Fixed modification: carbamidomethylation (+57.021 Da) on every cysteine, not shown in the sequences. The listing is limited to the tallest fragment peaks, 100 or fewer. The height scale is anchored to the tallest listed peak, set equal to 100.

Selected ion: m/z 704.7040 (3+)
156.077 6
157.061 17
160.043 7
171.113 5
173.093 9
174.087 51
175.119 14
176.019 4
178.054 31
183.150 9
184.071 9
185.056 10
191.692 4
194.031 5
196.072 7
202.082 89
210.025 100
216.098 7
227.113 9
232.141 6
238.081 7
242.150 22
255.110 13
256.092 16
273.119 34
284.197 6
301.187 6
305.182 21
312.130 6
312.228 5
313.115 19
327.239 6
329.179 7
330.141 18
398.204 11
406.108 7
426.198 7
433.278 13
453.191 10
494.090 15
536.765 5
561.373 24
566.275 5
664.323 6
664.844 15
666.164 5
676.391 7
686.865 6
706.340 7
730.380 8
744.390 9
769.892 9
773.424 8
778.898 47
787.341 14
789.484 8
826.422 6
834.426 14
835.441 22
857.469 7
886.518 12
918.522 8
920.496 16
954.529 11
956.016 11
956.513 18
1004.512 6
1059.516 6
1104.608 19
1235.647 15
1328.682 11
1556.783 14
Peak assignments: [(171.113, "int(GL)"), (174.087, "a2"), (184.071, "b2-18"), (185.056, "b2-17"), (202.082, "b2"), (216.098, "int(SAG)"), (242.150, "int(AGL)"), (255.110, "b3-18"), (256.092, "b3-17"), (273.119, "b3"), (284.197, "int(GLL)"), (305.182, "y3"), (312.130, "b4-18"), (313.115, "b4-17"), (330.141, "b4"), (426.198, "b5-17"), (433.278, "y4"), (453.191, "int(PSHM)"), (561.373, "y5"), (676.391, "y6"), (686.865, "y11(2+)"), (730.380, "y12(2+)"), (769.892, "y13-18(2+)"), (778.898, "y13(2+)"), (789.484, "y7"), (835.441, "y14(2+)"), (918.522, "y8"), (920.496, "y16(2+)"), (956.016, "y17(2+)"), (956.513, "y17(2+) isotope"), (1104.608, "y9"), (1235.647, "y10"), (1556.783, "y13")]
Candidate: NSAGLLPSHMWEIDKKTGK, 99%
Modified residues: none; Chemical formula: C93H150N26O28S; Calculated mass: 2111.0834 Da; Precursor mass error: +3.2 ppm; Backbone bonds with an ion: 15 of 18; Source protein: Uncharacterized protein (LtaPh_2719700, A0A640KKQ5); Precursor neutral mass: 2111.090 Da; Order taken from the database: N1-S2, T17-K19

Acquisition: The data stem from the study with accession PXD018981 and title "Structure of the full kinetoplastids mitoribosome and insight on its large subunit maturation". The study covers Leishmania tarentolae and Trypanosoma cruzi cruzi. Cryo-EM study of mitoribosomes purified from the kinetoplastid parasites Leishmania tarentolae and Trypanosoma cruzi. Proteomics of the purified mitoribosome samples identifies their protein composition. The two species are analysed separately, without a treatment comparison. Proteins precipitated in cold ammonium acetate/methanol, digested with trypsin, analysed by nanoLC-MS/MS on a Q Exactive Plus with EASY-nanoLC 1000, label-free. Digestion: trypsin. Fragmented using HCD.